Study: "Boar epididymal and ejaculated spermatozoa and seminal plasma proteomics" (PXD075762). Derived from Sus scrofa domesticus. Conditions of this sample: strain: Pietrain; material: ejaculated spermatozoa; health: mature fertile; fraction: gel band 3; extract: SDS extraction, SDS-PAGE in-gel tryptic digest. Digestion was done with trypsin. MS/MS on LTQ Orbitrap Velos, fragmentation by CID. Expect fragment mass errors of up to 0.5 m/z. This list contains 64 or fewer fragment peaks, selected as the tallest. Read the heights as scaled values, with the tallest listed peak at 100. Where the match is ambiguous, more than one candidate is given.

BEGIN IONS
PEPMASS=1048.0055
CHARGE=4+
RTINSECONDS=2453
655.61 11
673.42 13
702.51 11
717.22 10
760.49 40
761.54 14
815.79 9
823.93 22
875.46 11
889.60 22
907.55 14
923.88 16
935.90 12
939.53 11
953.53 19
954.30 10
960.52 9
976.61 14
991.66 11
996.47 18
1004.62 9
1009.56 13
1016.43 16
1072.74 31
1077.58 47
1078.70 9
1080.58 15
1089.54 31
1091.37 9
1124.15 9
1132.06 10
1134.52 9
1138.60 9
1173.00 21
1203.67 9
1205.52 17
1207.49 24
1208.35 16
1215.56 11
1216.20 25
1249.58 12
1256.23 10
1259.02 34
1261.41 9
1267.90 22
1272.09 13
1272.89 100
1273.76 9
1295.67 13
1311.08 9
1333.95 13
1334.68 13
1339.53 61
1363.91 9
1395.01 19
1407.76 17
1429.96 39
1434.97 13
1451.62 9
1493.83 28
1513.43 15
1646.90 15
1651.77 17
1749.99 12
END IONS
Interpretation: LQQGHNTQQEPTAQQ(deam)RPLTQQEPFAQNEAESQQELR (less likely, 25%); LQQGHNTQQEPTAQ(deam)QRPLTQQEPFAQNEAESQQELR (less likely, 20%); LQQGHNTQQEPTAQQRPLTQ(deam)QEPFAQNEAESQQELR (less likely, 10%); LQQGHNTQQEPTAQQRPLTQQ(deam)EPFAQNEAESQQELR (less likely, 10%)
The doubt is over which residue is modified.
Measured neutral mass: 4187.993 Da
Peak labels, taking the likeliest candidate: 1077.58 b28^3+; 760.49 y6; 1429.96 b25^2+; 1089.54 y9; 1493.83 b26^2+; 889.60 y7; 996.47 b26^3+; 1646.90 y14; 1513.43 y26^2+; 907.55 b8; 761.54 y6 M+1; 1272.09 b22^2+; 1009.56 y26^3+; 673.42 y5; 1749.99 b31-H2O^2+; 960.52 y8; 1203.67 y10